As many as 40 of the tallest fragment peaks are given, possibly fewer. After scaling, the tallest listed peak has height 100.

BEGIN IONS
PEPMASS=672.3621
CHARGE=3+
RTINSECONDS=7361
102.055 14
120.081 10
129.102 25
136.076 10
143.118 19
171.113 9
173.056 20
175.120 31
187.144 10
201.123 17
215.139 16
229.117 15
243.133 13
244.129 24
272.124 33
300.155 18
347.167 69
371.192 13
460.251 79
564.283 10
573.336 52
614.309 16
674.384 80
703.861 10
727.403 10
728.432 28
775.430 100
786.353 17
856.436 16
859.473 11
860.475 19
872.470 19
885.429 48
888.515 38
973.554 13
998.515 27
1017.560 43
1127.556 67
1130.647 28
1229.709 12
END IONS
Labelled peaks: y1 at 175.12, y3 at 347.17, y4 at 460.25, y5 at 573.34, y6 at 674.38, y7 at 775.43, y8 at 888.52, y9 at 1017.56, y10 at 1130.65, y11 at 1229.71, y16²⁺ at 872.47, b2 at 173.06, b3 at 272.12, b9 at 885.43, b10 at 998.52, b11 at 1127.56, b11²⁺ at 564.28, a3 at 244.13, internal LG-CO at 143.12, internal LG at 171.11, internal IT-CO at 187.14, internal IT at 215.14, internal IE at 243.13, internal VGDV at 371.19, E immonium at 102.06
Peptide matches:
1. DGVGDVDKVIEITTLLGDR - 99%
Backbone bonds with an ion: 12 of 18 | Observed mass: 2014.064 Da | Stretches of unproven order: D1-G2, G4-K8, G17-D18

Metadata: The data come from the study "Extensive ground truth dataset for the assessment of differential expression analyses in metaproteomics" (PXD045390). Digestion was done with trypsin. Recorded with HCD fragmentation (instrument: Orbitrap Exploris 480).